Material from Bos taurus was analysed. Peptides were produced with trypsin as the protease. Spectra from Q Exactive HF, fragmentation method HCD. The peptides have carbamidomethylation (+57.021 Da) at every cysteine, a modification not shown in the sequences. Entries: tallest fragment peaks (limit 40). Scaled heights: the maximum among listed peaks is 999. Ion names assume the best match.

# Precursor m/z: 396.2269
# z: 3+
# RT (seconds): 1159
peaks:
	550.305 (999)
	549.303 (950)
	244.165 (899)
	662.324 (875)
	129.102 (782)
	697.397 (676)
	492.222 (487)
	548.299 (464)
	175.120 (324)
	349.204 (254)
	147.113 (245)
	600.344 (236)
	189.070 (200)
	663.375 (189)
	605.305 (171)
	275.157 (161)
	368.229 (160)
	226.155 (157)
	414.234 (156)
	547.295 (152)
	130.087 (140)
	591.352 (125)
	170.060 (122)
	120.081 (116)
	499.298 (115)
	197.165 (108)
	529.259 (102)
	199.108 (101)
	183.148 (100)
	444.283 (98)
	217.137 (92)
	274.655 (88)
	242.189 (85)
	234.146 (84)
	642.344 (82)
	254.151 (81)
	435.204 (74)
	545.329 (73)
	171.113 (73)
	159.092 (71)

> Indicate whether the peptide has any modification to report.
No, none to report.

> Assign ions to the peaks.
mz,ion
244.165,y2
129.102,y1-H2O
147.113,y1
226.155,y2-H2O
414.234,b4
130.087,y1-NH3
199.108,b4-NH3++
444.283,y4
242.189,b2
642.344,b6
545.329,y5

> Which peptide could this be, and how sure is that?
1. IKGDLDTSIPK, 0.99

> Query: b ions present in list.
b2, b4 and b6.

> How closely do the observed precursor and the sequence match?
theoretical_mz=396.2274; error=-1.4 ppm.

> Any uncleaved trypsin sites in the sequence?
Missed sites: 1, after K2.

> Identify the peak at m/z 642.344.
The peak at m/z 642.344 is b6: the first 6 residues (IKGDLD), charge 1+.